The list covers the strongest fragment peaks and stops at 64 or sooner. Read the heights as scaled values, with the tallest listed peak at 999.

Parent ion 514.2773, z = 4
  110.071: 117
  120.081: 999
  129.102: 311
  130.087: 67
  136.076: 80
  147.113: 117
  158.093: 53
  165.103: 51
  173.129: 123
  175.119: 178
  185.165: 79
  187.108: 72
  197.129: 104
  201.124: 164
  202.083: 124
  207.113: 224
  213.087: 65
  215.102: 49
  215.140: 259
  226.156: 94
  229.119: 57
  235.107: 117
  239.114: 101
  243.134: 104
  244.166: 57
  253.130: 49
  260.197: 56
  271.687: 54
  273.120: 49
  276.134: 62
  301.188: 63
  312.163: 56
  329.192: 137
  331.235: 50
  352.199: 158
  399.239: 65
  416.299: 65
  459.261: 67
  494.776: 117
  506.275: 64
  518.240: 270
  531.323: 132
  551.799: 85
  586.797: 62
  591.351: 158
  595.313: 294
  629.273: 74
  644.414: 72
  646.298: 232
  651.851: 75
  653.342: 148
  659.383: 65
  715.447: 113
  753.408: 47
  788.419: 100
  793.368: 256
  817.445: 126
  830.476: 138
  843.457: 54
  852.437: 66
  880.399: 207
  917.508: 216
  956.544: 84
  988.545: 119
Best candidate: M[+15.9949]PDVDISVPKIEGDLKGPK, probability 90%
Molecular formula: C90H152N22O30S
Calculated monoisotopic mass: 2053.0765 Da
Precursor error: +1.7 ppm
Explained intensity: 13%
Bonds covered: 7 of 18
Precursor neutral mass: 2053.080 Da
Annotated peaks: 147.113 = y1, 244.166 = y2, 301.188 = y3, 271.687 = y5++, 843.457 = y8, 956.544 = y9, 591.351 = y11++, 129.102 = y1-H2O, 130.087 = y1-NH3, 226.156 = y2-H2O

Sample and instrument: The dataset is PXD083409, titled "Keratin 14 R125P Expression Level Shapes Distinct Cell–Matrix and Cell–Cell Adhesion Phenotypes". Material from Homo sapiens was analysed. The sample: material: integrin adhesion complexes from keratinocytes; time: 72 h culture; extract: DTBP-crosslinked integrin adhesion complex isolation, in-gel trypsin digestion. The digesting enzyme was trypsin. The spectra were recorded on Q Exactive HF.